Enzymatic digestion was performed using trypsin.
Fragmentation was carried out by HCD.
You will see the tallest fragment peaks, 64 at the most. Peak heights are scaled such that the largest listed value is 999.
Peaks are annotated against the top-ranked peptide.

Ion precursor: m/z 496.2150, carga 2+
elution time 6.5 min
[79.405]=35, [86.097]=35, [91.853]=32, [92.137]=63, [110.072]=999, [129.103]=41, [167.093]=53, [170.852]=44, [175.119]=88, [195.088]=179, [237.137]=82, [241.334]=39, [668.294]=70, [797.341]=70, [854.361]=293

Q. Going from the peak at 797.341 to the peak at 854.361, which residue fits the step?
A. Difference 57.020, in line with glycine (G) (residue mass 57.021).

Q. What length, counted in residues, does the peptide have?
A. Number of residues: 8.

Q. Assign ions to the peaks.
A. 175.12 y1, 668.29 y5, 797.34 y6, 854.36 y7, 195.09 b2, 167.09 a2, 110.07 immonium H

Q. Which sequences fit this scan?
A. HGESEYNR, probability 0.99

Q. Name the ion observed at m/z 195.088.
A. The m/z 195.088 peak is b2, meaning the first 2 residues (HG), charge 1+.